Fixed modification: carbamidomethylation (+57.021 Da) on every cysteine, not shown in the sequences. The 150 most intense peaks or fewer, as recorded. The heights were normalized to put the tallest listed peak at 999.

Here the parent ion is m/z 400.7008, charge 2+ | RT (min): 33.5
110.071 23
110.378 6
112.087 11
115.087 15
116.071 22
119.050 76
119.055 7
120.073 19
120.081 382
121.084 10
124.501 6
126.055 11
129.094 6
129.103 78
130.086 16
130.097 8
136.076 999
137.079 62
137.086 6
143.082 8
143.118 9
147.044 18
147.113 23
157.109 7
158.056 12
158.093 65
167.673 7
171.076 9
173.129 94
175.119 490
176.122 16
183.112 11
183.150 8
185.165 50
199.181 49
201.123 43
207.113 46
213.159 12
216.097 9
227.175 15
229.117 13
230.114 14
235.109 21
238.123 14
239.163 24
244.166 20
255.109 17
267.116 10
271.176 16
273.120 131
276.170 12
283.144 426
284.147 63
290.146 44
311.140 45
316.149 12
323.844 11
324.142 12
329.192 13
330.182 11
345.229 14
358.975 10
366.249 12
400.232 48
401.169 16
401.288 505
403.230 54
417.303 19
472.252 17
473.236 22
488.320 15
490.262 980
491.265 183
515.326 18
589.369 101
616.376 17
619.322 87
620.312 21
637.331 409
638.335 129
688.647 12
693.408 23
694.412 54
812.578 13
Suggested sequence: YFSIDR
Estimated probability: 99%
Modified residues: none | Formula: C37H53N9O11 | Theoretical neutral mass: 799.3865 Da | Mass error: +0.7 ppm | Order not shown by the fragments: none
Marked peaks: y1 at 175.119 | y2 at 290.146 | y3 at 403.230 | y4 at 490.262 | y5 at 637.331 | b2 at 311.140 | y1-18 at 157.109 | y1-17 at 158.093 | y2-17 at 273.120 | y4-18 at 472.252 | y4-17 at 473.236 | y5-18 at 619.322 | a2 at 283.144 | SI-28 internal at 173.129 | SI-18 internal at 183.112 | SI internal at 201.123 | FS-28 internal at 207.113 | ID internal at 229.117 | FS internal at 235.109 | SID internal at 316.149 | imm. R-17 at 112.087 | imm. F at 120.081 | imm. Y at 136.076 | imm. F isotope at 121.084 | imm. Y isotope at 137.079 | y1 isotope at 176.122 | a2 isotope at 284.147 | y4 isotope at 491.265 | y5 isotope at 638.335

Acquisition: Derived from Homo sapiens. The digest was prepared with trypsin. MS/MS fragmentation: HCD.